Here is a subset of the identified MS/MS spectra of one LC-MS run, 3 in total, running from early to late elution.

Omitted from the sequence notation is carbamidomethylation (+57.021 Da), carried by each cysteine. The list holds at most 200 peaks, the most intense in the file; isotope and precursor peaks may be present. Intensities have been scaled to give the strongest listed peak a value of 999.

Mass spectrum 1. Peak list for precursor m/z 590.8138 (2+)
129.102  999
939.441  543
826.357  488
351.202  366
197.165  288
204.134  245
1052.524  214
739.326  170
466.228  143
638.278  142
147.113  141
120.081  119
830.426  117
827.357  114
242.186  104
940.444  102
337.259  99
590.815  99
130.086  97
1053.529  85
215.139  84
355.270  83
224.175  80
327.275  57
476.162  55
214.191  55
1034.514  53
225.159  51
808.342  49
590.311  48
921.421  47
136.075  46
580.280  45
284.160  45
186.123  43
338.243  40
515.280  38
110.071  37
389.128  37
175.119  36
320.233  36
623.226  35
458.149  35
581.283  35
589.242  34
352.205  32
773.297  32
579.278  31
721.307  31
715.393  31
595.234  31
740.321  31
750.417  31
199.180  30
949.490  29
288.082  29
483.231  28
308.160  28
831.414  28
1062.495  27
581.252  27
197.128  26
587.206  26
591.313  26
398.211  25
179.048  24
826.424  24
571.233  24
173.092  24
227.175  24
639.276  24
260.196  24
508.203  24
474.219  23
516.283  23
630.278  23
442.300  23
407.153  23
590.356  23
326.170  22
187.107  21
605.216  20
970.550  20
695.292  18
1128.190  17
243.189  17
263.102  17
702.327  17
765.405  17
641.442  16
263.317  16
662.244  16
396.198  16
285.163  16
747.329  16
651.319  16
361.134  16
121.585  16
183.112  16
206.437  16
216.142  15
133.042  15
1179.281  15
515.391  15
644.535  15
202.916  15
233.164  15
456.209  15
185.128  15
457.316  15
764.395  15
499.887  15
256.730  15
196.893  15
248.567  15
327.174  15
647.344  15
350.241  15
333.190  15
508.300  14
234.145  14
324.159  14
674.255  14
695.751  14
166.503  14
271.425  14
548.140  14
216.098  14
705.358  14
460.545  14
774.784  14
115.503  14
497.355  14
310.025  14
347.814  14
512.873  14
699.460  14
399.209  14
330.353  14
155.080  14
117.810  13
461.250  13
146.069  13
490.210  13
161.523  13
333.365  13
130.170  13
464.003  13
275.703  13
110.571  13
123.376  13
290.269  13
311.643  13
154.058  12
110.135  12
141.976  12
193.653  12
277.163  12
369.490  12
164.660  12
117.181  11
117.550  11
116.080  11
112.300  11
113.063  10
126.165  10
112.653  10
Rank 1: KLLSTGDDFGK
Posterior probability: 99%
Error: -0.4 ppm
Explained peaks: {"147.113": "y1", "204.134": "y2", "351.202": "y3", "466.228": "y4", "581.252": "y5", "638.278": "y6", "739.326": "y7", "826.357": "y8", "939.441": "y9", "1052.524": "y10", "242.186": "b2", "355.270": "b3", "442.300": "b4", "715.393": "b7", "830.426": "b8", "1034.514": "b10", "129.102": "y1-H2O", "130.086": "y1-NH3", "186.123": "y2-H2O", "187.107": "y2-NH3", "333.190": "y3-H2O", "808.342": "y8-H2O", "921.421": "y9-H2O", "224.175": "b2-H2O", "225.159": "b2-NH3", "337.259": "b3-H2O", "338.243": "b3-NH3", "214.191": "a2", "327.275": "a3", "590.815": "precursor^2", "199.180": "internal-LL-CO", "227.175": "internal-LL", "263.102": "internal-DF", "288.082": "internal-GDD", "361.134": "internal-STGD", "389.128": "internal-TGDD", "120.081": "imm F", "243.189": "b2 M+1", "352.205": "y3 M+1", "591.313": "precursor^2 M+1", "639.276": "y6 M+1", "827.357": "y8 M+1", "940.444": "y9 M+1", "1053.529": "y10 M+1"}

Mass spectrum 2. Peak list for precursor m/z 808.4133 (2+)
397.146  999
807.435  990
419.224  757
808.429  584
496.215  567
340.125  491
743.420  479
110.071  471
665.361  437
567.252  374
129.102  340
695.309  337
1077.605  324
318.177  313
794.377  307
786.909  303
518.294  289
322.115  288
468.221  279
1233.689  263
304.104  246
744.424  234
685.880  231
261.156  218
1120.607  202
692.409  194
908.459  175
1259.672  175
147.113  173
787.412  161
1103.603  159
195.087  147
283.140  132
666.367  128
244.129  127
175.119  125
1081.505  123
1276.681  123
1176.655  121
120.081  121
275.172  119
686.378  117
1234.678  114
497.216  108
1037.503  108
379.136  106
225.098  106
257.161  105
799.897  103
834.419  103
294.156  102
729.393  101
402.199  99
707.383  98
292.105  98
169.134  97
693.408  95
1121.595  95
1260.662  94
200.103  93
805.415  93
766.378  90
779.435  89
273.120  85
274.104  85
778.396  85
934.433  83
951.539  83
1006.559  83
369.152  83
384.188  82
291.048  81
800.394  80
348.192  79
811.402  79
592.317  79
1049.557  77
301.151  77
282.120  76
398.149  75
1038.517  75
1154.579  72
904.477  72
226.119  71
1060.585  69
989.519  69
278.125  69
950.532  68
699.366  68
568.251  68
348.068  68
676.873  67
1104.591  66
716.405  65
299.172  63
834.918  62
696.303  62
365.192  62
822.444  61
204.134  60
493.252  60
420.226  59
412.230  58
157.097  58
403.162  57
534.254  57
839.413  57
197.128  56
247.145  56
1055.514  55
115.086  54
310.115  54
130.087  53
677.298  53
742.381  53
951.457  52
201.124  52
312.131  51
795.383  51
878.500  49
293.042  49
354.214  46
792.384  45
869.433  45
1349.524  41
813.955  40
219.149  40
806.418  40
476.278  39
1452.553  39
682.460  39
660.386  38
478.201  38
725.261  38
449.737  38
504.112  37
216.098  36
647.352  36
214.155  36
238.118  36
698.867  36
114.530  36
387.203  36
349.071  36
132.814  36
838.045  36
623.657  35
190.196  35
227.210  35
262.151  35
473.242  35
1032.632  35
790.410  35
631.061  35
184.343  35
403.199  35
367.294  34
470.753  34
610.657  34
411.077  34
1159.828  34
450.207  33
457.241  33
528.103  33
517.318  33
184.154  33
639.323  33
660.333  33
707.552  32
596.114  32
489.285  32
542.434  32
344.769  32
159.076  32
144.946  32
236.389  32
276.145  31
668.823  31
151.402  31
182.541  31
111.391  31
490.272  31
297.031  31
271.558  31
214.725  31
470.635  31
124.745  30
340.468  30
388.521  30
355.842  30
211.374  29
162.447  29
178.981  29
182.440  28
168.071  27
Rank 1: DSHGVAQVR[+0.9840]FVTGNK
Posterior probability: 99%
Error: +0.4 ppm
Explained peaks: {"147.113": "y1", "261.156": "y2", "318.177": "y3", "419.224": "y4", "518.294": "y5", "665.361": "y6", "822.444": "y7", "1120.607": "y10", "707.383": "y13^2", "340.125": "b3", "397.146": "b4", "496.215": "b5", "567.252": "b6", "695.309": "b7", "794.377": "b8", "951.457": "b9", "129.102": "y1-H2O", "130.087": "y1-NH3", "244.129": "y2-NH3", "301.151": "y3-NH3", "402.199": "y4-NH3", "647.352": "y6-H2O", "805.415": "y7-NH3", "1259.672": "y12-NH3", "698.867": "y13-NH3^2", "742.381": "y14-NH3^2", "322.115": "b3-H2O", "379.136": "b4-H2O", "478.201": "b5-H2O", "677.298": "b7-H2O", "934.433": "b9-NH3", "1081.505": "b10-NH3", "312.131": "a3", "369.152": "a4", "468.221": "a5", "799.897": "precursor-NH3^2", "157.097": "internal-GV", "159.076": "internal-TG", "195.087": "internal-HG", "200.103": "internal-AQ", "201.124": "internal-VT", "219.149": "internal-FV-CO", "225.098": "internal-SH", "247.145": "internal-FV", "257.161": "internal-VR[+0.9840]", "273.120": "internal-TGN", "282.120": "internal-SHG", "294.156": "internal-HGV", "299.172": "internal-VAQ", "348.192": "internal-FVT", "365.192": "internal-HGVA", "110.071": "imm H", "120.081": "imm F", "398.149": "b4 M+1", "403.199": "y4-NH3 M+1", "420.226": "y4 M+1", "497.216": "b5 M+1", "568.251": "b6 M+1", "666.367": "y6 M+1", "795.383": "b8 M+1", "800.394": "precursor-NH3^2 M+1", "806.418": "y7-NH3 M+1"}

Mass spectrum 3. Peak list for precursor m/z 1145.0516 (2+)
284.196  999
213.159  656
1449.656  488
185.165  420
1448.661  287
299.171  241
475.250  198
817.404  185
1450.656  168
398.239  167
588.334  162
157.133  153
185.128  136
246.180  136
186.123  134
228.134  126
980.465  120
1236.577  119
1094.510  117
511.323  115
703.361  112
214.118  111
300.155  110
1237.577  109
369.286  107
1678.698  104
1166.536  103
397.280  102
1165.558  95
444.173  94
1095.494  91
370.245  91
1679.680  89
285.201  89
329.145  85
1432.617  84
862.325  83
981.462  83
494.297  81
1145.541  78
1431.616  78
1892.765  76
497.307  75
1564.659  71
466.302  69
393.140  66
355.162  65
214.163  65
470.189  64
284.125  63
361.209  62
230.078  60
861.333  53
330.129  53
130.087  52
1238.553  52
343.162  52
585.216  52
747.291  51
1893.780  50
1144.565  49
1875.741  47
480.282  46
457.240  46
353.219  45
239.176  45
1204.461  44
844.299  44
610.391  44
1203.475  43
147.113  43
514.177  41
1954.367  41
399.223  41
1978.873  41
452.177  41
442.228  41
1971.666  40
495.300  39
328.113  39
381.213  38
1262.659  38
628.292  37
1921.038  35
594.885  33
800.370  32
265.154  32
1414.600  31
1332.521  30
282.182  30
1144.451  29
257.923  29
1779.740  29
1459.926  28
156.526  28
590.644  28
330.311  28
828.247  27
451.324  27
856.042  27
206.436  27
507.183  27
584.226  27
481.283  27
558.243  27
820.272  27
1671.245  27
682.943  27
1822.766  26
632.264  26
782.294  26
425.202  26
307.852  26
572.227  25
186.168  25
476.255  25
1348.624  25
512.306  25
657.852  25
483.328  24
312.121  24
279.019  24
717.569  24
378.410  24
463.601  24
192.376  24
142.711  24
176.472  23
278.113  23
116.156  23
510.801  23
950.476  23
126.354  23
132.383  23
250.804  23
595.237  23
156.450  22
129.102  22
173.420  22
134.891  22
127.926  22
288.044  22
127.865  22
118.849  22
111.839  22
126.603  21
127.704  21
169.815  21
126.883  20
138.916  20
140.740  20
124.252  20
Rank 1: VIAINVDDPDAAN[+0.9840]YNDINDVK
Posterior probability: 90%
Competing matches: VIAINVDDPDAANYNDINDVK selected as M+1, probability 5%
Error: +3.4 ppm
Explained peaks under the best match: {"147.113": "y1", "246.180": "y2", "361.209": "y3", "475.250": "y4", "588.334": "y5", "703.361": "y6", "817.404": "y7", "980.465": "y8", "1095.494": "y9", "1166.536": "y10", "1449.656": "y13", "213.159": "b2", "284.196": "b3", "397.280": "b4", "511.323": "b5", "610.391": "b6", "129.102": "y1-H2O", "130.087": "y1-NH3", "457.240": "y4-H2O", "800.370": "y7-NH3", "1432.617": "y13-NH3", "494.297": "b5-NH3", "185.165": "a2", "369.286": "a4", "483.328": "a5", "157.133": "internal-IA-CO", "185.128": "internal-IA", "186.123": "internal-NV-CO", "214.118": "internal-NV", "228.134": "internal-IN", "230.078": "internal-ND", "278.113": "internal-YN", "284.125": "internal-PDA", "299.171": "internal-AIN", "328.113": "internal-DDP", "329.145": "internal-NVD", "330.129": "internal-VDD", "343.162": "internal-NDI", "355.162": "internal-PDAA", "393.140": "internal-N[+0.9840]YN", "398.239": "internal-AINV", "442.228": "internal-INVD", "444.173": "internal-NVDD", "470.189": "internal-PDAAN[+0.9840]", "186.168": "a2 M+1", "214.163": "b2 M+1", "285.201": "b3 M+1", "476.255": "y4 M+1", "495.300": "b5-NH3 M+1", "981.462": "y8 M+1", "1450.656": "y13 M+1"}

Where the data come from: Species sampled: Homo sapiens. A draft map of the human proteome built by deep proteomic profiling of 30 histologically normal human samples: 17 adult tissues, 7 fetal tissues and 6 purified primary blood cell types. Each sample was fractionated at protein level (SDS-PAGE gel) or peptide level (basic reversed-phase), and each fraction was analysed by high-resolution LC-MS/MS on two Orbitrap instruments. The proteins underwent trypsin digestion. Spectra were acquired by HCD fragmentation.